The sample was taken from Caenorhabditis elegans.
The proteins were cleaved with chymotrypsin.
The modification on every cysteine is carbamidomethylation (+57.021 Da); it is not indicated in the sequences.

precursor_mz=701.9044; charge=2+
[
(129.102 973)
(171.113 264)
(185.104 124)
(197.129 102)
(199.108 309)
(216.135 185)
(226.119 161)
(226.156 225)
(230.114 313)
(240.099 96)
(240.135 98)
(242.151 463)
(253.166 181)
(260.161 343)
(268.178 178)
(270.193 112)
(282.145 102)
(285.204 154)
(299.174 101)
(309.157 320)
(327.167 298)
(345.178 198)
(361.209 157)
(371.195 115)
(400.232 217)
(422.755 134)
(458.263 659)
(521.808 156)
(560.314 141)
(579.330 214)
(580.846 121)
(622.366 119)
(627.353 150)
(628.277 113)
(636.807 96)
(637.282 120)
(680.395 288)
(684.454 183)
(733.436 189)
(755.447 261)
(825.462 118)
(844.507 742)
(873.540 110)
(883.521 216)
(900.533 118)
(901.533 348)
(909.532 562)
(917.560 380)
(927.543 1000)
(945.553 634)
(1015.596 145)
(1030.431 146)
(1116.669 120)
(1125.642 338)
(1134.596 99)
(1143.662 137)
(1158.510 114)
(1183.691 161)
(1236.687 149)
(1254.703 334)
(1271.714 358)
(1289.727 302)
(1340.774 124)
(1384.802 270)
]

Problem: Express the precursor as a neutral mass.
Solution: (m/z − 1.00728) × 2 = 1401.794 Da.

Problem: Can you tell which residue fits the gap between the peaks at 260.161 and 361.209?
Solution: Between the peaks lies a gap of 101.048, matching threonine (T), for which the residue mass is 101.048.

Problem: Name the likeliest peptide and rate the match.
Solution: KRDTKSKTPTQL [0.99]

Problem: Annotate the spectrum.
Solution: 242.151: y2-18 | 260.161: y2 | 268.178: b2-17 | 285.204: b2 | 309.157: int(PTQ-18) | 327.167: int(PTQ) | 345.178: int(DTK) | 361.209: y3 | 400.232: b3 | 422.755: b7(2+) | 458.263: y4 | 521.808: b9(2+) | 627.353: b11-18(2+) | 844.507: b7 | 917.560: a8 | 927.543: b8-18 | 945.553: b8 | 1125.642: b10-18 | 1143.662: b10 | 1254.703: b11-17 | 1271.714: b11

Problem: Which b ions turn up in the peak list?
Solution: b2, b3, b7, b8, b9, b10 and b11.

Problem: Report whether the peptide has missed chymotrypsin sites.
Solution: No, none.

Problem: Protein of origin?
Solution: Vacuolar H ATPase (vha-20, Q9XTY9), residues 251 to 262.